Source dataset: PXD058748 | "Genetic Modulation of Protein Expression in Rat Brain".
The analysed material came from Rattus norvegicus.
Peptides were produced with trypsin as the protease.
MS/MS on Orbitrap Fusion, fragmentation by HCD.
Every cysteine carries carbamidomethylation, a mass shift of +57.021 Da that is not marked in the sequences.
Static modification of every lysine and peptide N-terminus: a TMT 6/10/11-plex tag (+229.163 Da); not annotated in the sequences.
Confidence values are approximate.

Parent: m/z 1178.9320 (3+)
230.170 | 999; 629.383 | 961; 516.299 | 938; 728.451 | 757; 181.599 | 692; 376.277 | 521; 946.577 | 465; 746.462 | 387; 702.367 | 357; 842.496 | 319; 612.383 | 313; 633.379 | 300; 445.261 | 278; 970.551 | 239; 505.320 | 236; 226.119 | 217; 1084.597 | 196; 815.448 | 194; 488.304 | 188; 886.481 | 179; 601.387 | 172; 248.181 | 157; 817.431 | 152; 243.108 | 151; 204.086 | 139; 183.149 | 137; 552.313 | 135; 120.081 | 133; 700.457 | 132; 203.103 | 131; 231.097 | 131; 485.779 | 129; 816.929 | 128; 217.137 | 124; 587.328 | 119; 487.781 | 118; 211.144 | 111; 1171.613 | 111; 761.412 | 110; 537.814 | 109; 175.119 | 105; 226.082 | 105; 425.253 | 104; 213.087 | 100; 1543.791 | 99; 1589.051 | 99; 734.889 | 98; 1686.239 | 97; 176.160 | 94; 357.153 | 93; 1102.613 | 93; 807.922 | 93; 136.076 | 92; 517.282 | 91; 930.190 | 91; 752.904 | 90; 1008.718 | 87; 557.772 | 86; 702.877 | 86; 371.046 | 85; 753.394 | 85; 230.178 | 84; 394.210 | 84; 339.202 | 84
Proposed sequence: SQAIVNQNSETELMLEGDDDAVSLLQEK [very likely]
Modifications: only the fixed ones
Calculated monoisotopic mass: 3533.7813 Da
Backbone bonds with an ion: 12 of 27
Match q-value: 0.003
Species: Rattus norvegicus
Order not shown by the fragments: S1-Q2, S9-V22, S23-L24
Fragment ions:
* 230.17 = tag ion
* 629.38 = b4
* 516.30 = b3
* 728.45 = b5
* 376.28 = y1
* 946.58 = y6
* 746.46 = y4
* 842.50 = b6
* 633.38 = y3
* 445.26 = b2
* 970.55 = b7
* 505.32 = y2
* 1084.60 = b8
* 488.30 = a3
* 601.39 = a4
* 243.11 = int(NQ)
* 700.46 = a5
* 203.10 = int(ET-CO)
* 231.10 = int(ET)
* 213.09 = int(ET-H2O)
* 357.15 = int(NQN)